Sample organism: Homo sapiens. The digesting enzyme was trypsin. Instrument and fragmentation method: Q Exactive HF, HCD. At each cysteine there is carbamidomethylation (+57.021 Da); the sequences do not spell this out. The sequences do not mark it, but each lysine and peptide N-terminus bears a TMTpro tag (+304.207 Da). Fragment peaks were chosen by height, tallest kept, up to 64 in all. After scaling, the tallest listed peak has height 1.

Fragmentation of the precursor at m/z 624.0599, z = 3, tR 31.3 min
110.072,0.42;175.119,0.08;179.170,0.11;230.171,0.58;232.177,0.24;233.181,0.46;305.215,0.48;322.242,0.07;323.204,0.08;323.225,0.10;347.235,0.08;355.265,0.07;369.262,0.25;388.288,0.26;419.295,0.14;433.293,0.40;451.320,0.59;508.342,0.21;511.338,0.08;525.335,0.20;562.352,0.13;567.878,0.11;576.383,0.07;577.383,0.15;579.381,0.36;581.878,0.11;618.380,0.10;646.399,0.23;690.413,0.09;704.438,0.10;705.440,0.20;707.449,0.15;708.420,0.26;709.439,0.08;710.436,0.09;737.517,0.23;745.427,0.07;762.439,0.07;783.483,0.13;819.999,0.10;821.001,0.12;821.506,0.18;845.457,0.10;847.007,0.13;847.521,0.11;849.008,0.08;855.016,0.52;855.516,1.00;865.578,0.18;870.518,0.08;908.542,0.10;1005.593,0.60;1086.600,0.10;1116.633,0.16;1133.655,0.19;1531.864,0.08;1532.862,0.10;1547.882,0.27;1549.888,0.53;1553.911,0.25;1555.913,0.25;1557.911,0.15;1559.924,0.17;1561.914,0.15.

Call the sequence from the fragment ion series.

From precursor m/z 624.0599 and charge 3+, the neutral mass comes to 1869.158 Da.

Start at 19.018 (water plus a proton) and follow the y series from the C-terminus:
y1 451.320: +432.302 = K(+304.21)
y2 579.381: +128.061 = Q
y3 708.420: +129.039 = E
y4 821.506: +113.086 = L/I
y5 908.542: +87.036 = S
y6 1005.593: +97.051 = P
y7 1133.655: +128.062 = Q
Subtracting the last y ion from MH+: 736.51 = K(+304.21) with the terminal +304.21

Reading from the N-terminal end, the b series starts at a proton (1.007):
b1 737.517: +736.510 = K(+304.21) with the terminal +304.21
b2 865.578: +128.061 = Q

Calculated mass 1869.151 Da; matched peptide KQPSLEQK. These steps cannot tell L from I.

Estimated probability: 0.99
Marked peaks:
- y1 +K, 451.320
- y2 +Q, 579.381
- y3 +E, 708.420
- y4 +L, 821.506
- y5 +S, 908.542
- y6 +P, 1005.593
- y7 +Q, 1133.655
- b1 +K, 737.517
- b1^2, 369.262
- b2 +Q, 865.578
- b2^2, 433.293
- b4^2 +PS, 525.335
- b5^2 +L, 581.878
- b6^2 +E, 646.399
- b7^2 +Q, 710.436
- y2-17, 562.352
- y3-18, 690.413
- y7-17, 1116.633
- p-17^3, 618.380
- tag ion, 305.215